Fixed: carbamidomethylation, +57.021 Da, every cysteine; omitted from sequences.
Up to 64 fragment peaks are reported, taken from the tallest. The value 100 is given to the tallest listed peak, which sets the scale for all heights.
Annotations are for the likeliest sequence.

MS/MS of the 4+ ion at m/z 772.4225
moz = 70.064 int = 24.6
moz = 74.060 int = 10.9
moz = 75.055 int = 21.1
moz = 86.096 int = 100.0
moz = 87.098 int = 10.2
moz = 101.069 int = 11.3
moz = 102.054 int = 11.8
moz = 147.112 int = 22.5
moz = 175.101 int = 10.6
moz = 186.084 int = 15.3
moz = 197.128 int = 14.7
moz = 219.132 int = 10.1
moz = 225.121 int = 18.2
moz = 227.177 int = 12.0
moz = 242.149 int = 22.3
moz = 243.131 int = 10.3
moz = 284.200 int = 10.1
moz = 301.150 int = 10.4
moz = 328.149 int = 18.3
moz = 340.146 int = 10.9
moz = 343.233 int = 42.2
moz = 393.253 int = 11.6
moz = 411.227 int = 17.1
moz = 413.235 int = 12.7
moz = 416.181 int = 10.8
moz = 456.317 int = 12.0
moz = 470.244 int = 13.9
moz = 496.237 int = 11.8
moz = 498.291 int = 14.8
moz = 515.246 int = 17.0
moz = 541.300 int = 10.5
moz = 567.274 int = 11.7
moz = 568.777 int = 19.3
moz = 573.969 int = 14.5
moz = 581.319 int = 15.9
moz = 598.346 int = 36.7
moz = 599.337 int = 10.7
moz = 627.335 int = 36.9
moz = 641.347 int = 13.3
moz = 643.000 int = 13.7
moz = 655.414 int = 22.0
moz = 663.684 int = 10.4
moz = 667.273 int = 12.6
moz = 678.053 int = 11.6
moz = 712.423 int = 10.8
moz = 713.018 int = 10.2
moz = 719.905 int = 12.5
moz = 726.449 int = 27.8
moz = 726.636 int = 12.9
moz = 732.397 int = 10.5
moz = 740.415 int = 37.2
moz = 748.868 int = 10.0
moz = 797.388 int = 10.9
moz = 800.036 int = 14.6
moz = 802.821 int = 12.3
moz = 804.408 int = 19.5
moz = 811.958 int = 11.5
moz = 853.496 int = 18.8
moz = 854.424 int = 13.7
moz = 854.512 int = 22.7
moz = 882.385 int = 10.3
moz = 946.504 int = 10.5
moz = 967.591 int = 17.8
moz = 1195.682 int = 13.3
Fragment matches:
- 70.06: P immonium
- 74.06: y1^2
- 86.10: L/I immonium
- 87.10: L/I immonium isotope
- 102.05: a1
- 147.11: y1
- 197.13: internal PV
- 225.12: b2-H2O
- 227.18: internal IL
- 242.15: internal IQ
- 243.13: b2
- 328.15: internal PET
- 340.15: b3-H2O
- 343.23: y3
- 456.32: y4
- 470.24: internal QPMI
- 496.24: b5-H2O
- 541.30: y10-NH3^2
- 598.35: y11^2
- 599.34: a6
- 627.34: b6
- 655.41: y6
- 712.42: a7
- 726.45: y7
- 740.42: b7
- 853.50: b8
- 854.51: y8
- 967.59: y9
- 1195.68: y11
What it could be:
1. ELDVGILLPETGDLAAVGQPMIQAAQIPVK (strong, 90%)
PTMs: none | Error: -4.0 ppm | Explained intensity: 58% | Bonds covered: 12 of 29 | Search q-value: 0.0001 | Order not shown by the fragments: E1-L2, D3-I6, P9-Q19, P20-M21, A25-Q26, P28-V29

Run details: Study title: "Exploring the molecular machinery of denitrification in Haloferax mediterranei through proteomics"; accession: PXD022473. Organism: Haloferax mediterranei ATCC 33500. Recorded for this sample: strain: R-4 (ATCC 33500); material: membrane fraction (detergent micelles); genotype: wild type; treatment: anaerobic with 50 mM nitrate (denitrifying); time: 6 days anaerobic incubation; medium: 20% salt water with 0.5% yeast extract; extract: Triton X-100 solubilised membrane proteins; method: reversed-phase peptide LC, positive ESI QTOF, Auto MS/MS. Protease used: trypsin. The technique used to fragment the peptides was CID.